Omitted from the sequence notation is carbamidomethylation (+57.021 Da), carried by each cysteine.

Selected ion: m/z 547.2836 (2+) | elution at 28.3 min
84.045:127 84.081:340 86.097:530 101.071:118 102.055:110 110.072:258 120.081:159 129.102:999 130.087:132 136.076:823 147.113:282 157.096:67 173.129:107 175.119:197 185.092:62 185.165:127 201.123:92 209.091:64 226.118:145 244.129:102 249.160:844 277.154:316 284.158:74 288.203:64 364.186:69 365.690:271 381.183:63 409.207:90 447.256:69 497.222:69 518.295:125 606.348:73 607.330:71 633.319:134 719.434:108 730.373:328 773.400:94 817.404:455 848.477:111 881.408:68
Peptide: YLSPDASNVK (high)
PTMs: none
Chemical formula: C48H76N12O17
Calculated mass: 1092.5451 Da
Explained intensity: 74%
Cleavages seen: 6 of 9
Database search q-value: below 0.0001
From protein: Presequence protease, mitochondrial (A0A7M7PZH9)
Position in protein: 990-999
Species: Nasonia vitripennis
Precursor neutral mass: 1092.553 Da
Peak labels:
  147.11 y1
  447.26 y4
  518.30 y5
  633.32 y6
  730.37 y7
  365.69 y7^2
  817.40 y8
  409.21 y8^2
  277.15 b2
  364.19 b3
  129.10 y1-18
  130.09 y1-17
  249.16 a2
  157.10 int SP-28
  173.13 int LS-28
  185.09 int SP
  201.12 int LS
  84.08 immonium K-17
  86.10 immonium L/I
  136.08 immonium Y

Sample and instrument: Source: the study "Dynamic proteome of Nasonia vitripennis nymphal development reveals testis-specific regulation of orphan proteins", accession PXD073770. The analysed material came from Nasonia vitripennis. Protease for the digest: trypsin. Measurements were performed with Q Exactive HF as the instrument.